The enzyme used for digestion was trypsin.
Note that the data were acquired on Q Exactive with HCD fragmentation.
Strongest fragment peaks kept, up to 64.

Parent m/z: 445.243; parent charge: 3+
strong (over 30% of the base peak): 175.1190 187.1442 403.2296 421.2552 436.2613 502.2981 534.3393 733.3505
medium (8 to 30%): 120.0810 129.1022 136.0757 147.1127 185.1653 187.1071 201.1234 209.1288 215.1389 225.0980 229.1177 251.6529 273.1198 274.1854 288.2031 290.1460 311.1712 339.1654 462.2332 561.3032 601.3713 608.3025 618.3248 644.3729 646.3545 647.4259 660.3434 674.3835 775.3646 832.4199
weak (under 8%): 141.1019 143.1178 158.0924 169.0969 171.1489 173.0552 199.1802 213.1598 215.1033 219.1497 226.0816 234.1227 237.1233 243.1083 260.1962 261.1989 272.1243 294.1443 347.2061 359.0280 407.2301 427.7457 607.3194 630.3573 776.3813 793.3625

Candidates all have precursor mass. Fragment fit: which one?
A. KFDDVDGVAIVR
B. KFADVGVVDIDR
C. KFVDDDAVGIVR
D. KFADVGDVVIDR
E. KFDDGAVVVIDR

D

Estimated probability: 0.99
Annotation: {"imm(F)": 120.0810, "y(1)-17": 158.0924, "int. GD": 173.0552, "y(1)": 175.1190, "int. VI-28": 185.1653, "int. DV-28": 187.1071, "int. ID-28": 201.1234, "int. VI": 213.1598, "int. DV": 215.1033, "int. ID": 229.1177, "y(4)(2+)": 251.6529, "int. DVG": 272.1243, "y(2)-17": 273.1198, "y(2)": 290.1460, "b(3)": 347.2061, "y(3)": 403.2296, "b(4)": 462.2332, "y(4)": 502.2981, "b(5)": 561.3032, "y(5)": 601.3713, "b(6)": 618.3248, "b(7)": 733.3505, "b(8)": 832.4199}